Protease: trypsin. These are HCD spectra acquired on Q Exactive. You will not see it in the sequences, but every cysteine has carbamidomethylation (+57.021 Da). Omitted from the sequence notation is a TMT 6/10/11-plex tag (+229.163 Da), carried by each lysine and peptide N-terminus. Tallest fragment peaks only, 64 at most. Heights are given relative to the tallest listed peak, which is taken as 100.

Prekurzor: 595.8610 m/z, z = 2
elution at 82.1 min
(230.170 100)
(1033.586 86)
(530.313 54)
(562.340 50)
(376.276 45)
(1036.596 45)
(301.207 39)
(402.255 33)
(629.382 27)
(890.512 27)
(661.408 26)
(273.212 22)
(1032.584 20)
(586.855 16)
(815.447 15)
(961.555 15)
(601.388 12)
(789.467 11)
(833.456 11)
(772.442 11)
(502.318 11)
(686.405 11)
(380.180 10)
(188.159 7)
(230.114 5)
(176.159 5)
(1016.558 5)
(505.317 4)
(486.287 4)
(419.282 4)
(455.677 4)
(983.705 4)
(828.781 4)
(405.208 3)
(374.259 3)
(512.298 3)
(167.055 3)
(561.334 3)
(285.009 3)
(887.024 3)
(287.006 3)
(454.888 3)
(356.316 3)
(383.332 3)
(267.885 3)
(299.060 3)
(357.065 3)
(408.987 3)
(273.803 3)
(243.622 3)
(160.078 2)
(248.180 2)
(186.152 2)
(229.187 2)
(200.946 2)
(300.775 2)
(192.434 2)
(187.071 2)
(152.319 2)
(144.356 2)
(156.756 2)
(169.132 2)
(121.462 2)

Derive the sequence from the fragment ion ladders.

For precursor m/z 595.8610 and charge 2+: neutral mass 1189.707 Da.

The y series is read from the C-terminus and starts from water plus a proton (19.018):
y1 376.276: +357.258 = K(+229.16)
y2 505.317: +129.041 = E
y3 562.340: +57.023 = G
y4 661.408: +99.068 = V
y5 789.467: +128.059 = Q
y6 890.512: +101.045 = T
Delta mass, final y ion to intact peptide (MH+): 300.20 = A with the terminal +229.16

b series, read from the N-terminus, beginning at a proton (1.007):
b1 301.207: +300.200 = A with the terminal +229.16
b2 402.255: +101.048 = T
b3 530.313: +128.058 = Q
b4 629.382: +99.069 = V
b5 686.405: +57.023 = G
b6 815.447: +129.042 = E
Spacing between the final b ion and MH+ minus water: 357.26 = K(+229.16)

Spectrum assigned to ATQVGEK (calc. 1189.707 Da).

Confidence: 0.99
Fragment assignments: 230.170 = intact tag, 530.313 = b3, 562.340 = y3, 376.276 = y1, 301.207 = b1, 402.255 = b2, 629.382 = b4, 890.512 = y6, 661.408 = y4, 273.212 = a1, 586.855 = parent-18^2, 815.447 = b6, 601.388 = a4, 789.467 = y5, 772.442 = y5-17, 502.318 = a3, 686.405 = b5, 230.114 = int TQ, 505.317 = y2, 374.259 = a2, 512.298 = b3-18, 187.071 = int GE